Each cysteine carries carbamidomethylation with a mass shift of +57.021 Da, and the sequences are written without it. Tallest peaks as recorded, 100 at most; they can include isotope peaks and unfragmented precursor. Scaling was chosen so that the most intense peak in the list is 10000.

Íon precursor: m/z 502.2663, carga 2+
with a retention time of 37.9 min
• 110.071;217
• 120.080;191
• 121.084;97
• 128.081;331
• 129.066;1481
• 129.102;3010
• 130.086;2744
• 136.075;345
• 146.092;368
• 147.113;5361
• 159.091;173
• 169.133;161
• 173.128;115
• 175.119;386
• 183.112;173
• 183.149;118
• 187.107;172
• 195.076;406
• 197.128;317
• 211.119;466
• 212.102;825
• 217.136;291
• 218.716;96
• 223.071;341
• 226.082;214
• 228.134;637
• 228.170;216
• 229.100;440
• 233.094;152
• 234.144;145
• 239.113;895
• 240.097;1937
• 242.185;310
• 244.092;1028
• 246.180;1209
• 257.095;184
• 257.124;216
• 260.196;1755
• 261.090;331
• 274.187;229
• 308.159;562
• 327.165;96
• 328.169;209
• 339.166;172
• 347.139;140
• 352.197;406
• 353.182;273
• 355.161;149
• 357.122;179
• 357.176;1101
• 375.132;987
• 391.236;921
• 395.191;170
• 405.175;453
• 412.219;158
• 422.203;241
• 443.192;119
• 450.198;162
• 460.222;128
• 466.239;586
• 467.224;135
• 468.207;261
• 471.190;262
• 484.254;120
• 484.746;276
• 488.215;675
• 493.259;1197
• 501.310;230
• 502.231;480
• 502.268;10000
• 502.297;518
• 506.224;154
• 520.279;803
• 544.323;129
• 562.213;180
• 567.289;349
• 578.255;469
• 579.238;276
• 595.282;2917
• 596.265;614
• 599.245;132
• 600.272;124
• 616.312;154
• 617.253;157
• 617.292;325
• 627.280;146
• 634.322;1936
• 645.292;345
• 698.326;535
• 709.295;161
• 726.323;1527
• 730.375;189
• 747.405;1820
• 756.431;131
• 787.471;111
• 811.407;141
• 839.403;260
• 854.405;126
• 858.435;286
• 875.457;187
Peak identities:
m/z 502.27: precursor++
m/z 147.11: y1+
m/z 129.10: y1-H2O+
m/z 595.28: b5-H2O+
m/z 130.09: y1-NH3+
m/z 240.10: b2-NH3+
m/z 634.32: y5+
m/z 747.41: y6+
m/z 260.20: y2+
m/z 726.32: b6-H2O+
m/z 493.26: precursor-H2O++
m/z 357.18: int. LNE
m/z 244.09: int. NE
m/z 375.13: int. NEM
m/z 391.24: y3+
m/z 239.11: b2-H2O+
m/z 520.28: y4+
m/z 488.22: int. LNEM
m/z 228.13: int. LN
m/z 596.27: b5-NH3+
m/z 466.24: b4-H2O+
m/z 352.20: b3-H2O+
m/z 261.09: int. EM
m/z 617.29: y5-NH3+
m/z 242.19: y2-H2O+
m/z 858.44: y7-NH3+
m/z 353.18: b3-NH3+
m/z 839.40: b7-H2O+
m/z 257.12: b2+
m/z 226.08: int. NE-H2O
m/z 730.38: y6-NH3+
m/z 875.46: y7+
m/z 357.12: int. NEM-H2O
m/z 339.17: int. LNE-H2O
m/z 616.31: y5-H2O+
m/z 233.09: int. EM-CO
m/z 467.22: b4-NH3+
m/z 484.25: b4+
Interpretation: QQLNEMLK
Reliability: 99%
Formula: C42H74N12O14S
Monoisotopic mass: 1002.5168 Da
Bonds covered: 7 of 7
Protein match: Dystrophin (DMD, P11532)
Organism: Homo sapiens

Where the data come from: Sample source (organism): Homo sapiens. Conditions of this sample: clinical group: histologically normal; time: adult; material: prostate; extract: basic reversed-phase peptide fractionation; method: basic reversed-phase fractionation, LTQ Orbitrap Elite; fraction: 04. Digestion of the proteins employed trypsin. Fragmentation type: HCD.